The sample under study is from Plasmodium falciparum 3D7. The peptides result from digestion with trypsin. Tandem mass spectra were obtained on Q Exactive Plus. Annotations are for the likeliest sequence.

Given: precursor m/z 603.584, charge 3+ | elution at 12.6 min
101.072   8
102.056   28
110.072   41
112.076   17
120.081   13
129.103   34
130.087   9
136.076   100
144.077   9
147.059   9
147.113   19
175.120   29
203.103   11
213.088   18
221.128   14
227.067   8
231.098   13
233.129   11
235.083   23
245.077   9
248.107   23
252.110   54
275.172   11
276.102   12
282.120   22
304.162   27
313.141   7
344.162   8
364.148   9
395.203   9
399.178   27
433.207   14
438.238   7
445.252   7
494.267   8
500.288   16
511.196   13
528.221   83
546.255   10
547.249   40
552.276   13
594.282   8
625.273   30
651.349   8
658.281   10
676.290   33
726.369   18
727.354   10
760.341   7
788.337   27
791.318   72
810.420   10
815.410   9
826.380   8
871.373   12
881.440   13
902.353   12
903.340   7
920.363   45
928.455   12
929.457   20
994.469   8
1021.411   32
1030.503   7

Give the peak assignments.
[(102.056, "Imm-E"), (110.072, "Imm-H"), (120.081, "Imm-F"), (136.076, "Imm-Y"), (175.120, "y1"), (203.103, "TE-CO internal"), (213.088, "TE-H2O internal"), (227.067, "ED-H2O internal"), (231.098, "TE internal"), (235.083, "b2-NH3"), (245.077, "ED internal"), (252.110, "b2"), (304.162, "y2"), (313.141, "b5^2+"), (399.178, "b3"), (433.207, "y3"), (511.196, "b4-NH3"), (528.221, "b4"), (547.249, "y4"), (625.273, "b5"), (658.281, "y5-H2O"), (676.290, "y5"), (760.341, "a6"), (788.337, "b6"), (791.318, "y6"), (871.373, "b7-H2O"), (902.353, "y7-H2O"), (903.340, "y7-NH3"), (920.363, "y7"), (1021.411, "y8")]

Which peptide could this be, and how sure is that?
NHFEPYTEDENEER
Estimated probability: 0.99